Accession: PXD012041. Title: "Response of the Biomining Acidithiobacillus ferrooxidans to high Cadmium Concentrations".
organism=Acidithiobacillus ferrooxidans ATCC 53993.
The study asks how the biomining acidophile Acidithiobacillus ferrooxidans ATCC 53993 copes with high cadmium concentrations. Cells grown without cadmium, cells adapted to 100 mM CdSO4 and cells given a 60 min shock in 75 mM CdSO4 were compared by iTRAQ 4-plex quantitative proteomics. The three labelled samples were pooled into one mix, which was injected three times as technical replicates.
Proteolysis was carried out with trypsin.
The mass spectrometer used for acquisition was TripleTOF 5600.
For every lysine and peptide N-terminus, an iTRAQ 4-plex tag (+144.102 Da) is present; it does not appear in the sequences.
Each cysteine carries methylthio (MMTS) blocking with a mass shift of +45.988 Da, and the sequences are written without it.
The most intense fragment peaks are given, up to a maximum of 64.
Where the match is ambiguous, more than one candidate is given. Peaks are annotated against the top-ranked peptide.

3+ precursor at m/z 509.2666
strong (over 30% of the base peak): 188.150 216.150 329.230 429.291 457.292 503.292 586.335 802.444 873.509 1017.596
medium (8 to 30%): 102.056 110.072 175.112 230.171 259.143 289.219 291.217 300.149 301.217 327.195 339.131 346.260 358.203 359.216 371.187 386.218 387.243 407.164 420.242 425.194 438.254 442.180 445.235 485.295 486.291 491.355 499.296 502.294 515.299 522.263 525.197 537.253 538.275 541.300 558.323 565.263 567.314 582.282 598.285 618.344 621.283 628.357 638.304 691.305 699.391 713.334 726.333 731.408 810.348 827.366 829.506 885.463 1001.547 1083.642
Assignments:
- y6, 726.333
- y7, 827.366
- b1, 216.150
- b2, 329.230
- b3, 457.292
- b4, 586.335
- y7-NH3, 810.348
- a1, 188.150
- a3, 429.291
- int. TQR, 386.218
- int. QRHD, 537.253
- imm(E), 102.056
- imm(H), 110.072
Proposed peptides:
1) ALQELTQRHDGN	almost certain, 99%
Chemical formula: C60[13C]3H104N21[15N]O22; Precursor mass error: +0.9 ppm; Intensity explained: 26%; Protein match: ADP-dependent (S)-NAD(P)H-hydrate dehydratase (nnrD, A0A2W1JZZ0); Position in protein: 272-283; Neutral mass: 1524.778 Da; Residues whose order the peaks leave open: Q7-N12